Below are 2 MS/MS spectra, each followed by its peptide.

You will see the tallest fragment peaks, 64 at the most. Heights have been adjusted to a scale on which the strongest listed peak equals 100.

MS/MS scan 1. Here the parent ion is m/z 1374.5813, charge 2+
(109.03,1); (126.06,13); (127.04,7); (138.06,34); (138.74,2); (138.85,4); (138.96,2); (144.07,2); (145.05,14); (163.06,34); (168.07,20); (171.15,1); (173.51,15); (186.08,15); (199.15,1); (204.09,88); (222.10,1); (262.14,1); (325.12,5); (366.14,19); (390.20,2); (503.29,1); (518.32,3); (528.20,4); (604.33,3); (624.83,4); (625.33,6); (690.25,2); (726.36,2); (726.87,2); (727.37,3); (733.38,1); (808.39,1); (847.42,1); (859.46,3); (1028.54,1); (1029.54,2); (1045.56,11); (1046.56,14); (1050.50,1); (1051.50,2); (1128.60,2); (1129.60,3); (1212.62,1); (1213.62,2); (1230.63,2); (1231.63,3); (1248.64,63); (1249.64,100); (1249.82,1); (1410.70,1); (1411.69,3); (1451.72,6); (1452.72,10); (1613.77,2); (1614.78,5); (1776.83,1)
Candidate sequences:
1. VVNETIQDK, glycosylated (about 1703 Da of glycan, composition uncertain) 90%
Annotation: 262.14 [y2], 390.20 [y3], 503.29 [y4], 604.33 [y5], 733.38 [y6], 847.42 [y7], 199.15 [b2], 171.15 [a2], 138.06 [ox HexNAc fragment], 144.07 [ox HexNAc fragment], 168.07 [ox HexNAc-2H2O], 186.08 [ox HexNAc-H2O], 204.09 [ox HexNAc], 366.14 [ox HexHexNAc], 528.20 [ox Hex2HexNAc], 624.83 [Y1^2+], 726.36 [Y2^2+], 1045.56 [Y0], 1248.64 [Y1], 1451.72 [Y2], 1613.77 [Y3], 726.87 [Y2^2+ iso1], 727.37 [Y2^2+ iso2], 1046.56 [Y0 iso1], 1452.72 [Y2 iso1]

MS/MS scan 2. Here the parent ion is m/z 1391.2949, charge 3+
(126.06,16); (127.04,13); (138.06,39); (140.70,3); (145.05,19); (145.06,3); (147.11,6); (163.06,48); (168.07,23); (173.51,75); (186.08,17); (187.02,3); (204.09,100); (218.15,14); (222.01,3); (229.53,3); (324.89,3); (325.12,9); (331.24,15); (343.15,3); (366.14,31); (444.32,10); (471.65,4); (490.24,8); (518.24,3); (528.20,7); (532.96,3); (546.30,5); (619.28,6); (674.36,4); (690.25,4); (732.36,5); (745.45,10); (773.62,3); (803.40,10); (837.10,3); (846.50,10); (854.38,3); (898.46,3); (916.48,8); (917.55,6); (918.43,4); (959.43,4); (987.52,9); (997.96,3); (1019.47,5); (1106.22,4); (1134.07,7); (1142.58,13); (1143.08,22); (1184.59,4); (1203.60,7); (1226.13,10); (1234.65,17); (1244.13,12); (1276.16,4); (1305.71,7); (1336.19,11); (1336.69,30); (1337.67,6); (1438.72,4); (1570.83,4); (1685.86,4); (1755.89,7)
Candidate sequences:
1. LAPTYQELADTYANATSDVLIAK carrying about 1703 Da of N-glycan of unsettled composition, taking the precursor as the M+1 isotope peak 90%
Annotation: 147.11 [y1], 218.15 [y2], 331.24 [y3], 444.32 [y4], 745.45 [y7], 846.50 [y8], 917.55 [y9], 1142.58 [y21^2+], 546.30 [b5], 674.36 [b6], 803.40 [b7], 916.48 [b8], 987.52 [b9], 1203.60 [b11], 1134.07 [y21-NH3^2+], 898.46 [b8-H2O], 138.06 [ox HexNAc fragment], 168.07 [ox HexNAc-2H2O], 186.08 [ox HexNAc-H2O], 204.09 [ox HexNAc], 366.14 [ox HexHexNAc], 528.20 [ox Hex2HexNAc], 1234.65 [Y0^2+], 1336.19 [Y1^2+], 490.24 [PTYQ internal], 619.28 [PTYQE internal], 732.36 [PTYQEL internal], 1143.08 [y21^2+ iso1], 1336.69 [Y1^2+ iso1]

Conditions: The origin of the sample is Saccharomyces cerevisiae. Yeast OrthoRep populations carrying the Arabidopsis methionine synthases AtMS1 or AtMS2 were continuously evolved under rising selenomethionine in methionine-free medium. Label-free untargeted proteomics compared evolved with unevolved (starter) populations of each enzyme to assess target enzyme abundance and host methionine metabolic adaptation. Recorded for this sample: method: nano C18 LC, Orbitrap Fusion DDA, label-free. Protein digestion was performed with trypsin. Note that fragmentation was by HCD.